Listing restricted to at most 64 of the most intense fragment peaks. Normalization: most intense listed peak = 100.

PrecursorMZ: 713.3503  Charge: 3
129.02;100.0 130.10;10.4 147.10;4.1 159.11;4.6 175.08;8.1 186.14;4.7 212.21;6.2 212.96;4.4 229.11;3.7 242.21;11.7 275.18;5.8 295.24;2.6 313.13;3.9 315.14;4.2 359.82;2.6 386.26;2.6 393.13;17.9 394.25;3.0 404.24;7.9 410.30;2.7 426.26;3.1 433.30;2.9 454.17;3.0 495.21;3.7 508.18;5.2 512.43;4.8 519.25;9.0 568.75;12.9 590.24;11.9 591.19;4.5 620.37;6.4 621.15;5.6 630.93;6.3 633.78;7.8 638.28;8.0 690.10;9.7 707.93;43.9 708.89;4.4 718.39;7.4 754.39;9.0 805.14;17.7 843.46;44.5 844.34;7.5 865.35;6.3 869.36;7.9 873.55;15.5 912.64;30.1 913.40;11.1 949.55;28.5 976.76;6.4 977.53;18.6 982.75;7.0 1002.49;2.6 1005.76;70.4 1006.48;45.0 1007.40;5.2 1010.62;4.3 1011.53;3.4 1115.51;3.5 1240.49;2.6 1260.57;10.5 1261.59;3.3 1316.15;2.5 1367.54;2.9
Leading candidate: KGESQTEIEITREEDFAR (confidence 0.99)
Modifications: none
Formula: C89H144N26O35
Theoretical neutral mass: 2137.0287 Da
Precursor error: +0.2 ppm
Matched intensity: 36%
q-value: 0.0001
Residues the ladder does not order: S4-Q5, I8-E9, T11-E14, F16-A17
Labelled peaks: y1 +R (175.08) | y3 +FA (393.13) | y4 +D (508.18) | y9^2+ (568.75) | y11^2+ +IE (690.10) | y12^2+ +E (754.39) | y13^2+ +T (805.14) | y15^2+ +SQ (912.64) | y17^2+ +GE (1005.76) | b2 +KG (186.14) | b3 +E (315.14) | b9 (1002.49) | b10 +I (1115.51) | y2-NH3 (229.11) | y8-NH3 (1006.48) | b15^2+ or b8 (873.55) | y3 isotope (394.25) | y8-NH3 isotope (1007.40)

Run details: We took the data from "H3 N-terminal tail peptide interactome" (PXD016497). The sample analysed here came from Xenopus laevis. Recorded for this sample: material: egg extract; extract: biotinylated H3.3 N-terminal tail peptide pull-down, streptavidin beads. Protease: trypsin. Tandem mass spectra were obtained on Orbitrap Fusion by means of HCD fragmentation. Fragments were measured at unit resolution, so match them within 0.5 m/z.